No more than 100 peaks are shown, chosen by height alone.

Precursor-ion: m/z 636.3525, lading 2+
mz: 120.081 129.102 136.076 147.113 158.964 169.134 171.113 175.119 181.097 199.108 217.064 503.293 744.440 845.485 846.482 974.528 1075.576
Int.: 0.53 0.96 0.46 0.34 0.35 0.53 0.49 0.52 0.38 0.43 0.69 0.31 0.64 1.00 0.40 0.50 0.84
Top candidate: VPTETGALTLNR - 99%
Precursor mass error: +1.8 ppm
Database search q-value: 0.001
Protein's organism: Rattus norvegicus
Observed mass: 1270.690 Da
Fragment ions:
y1: 175.119
y4: 503.293
y7: 744.440
y8: 845.485
y9: 974.528
y10: 1075.576
a2: 169.134
PT-CO internal: 171.113
PT-H2O internal: 181.097
PT internal: 199.108
y8+i: 846.482

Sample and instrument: The sample was prepared from Rattus norvegicus. The sample: method: nanoLC-MS/MS, data-dependent acquisition, label-free. The protease used was trypsin.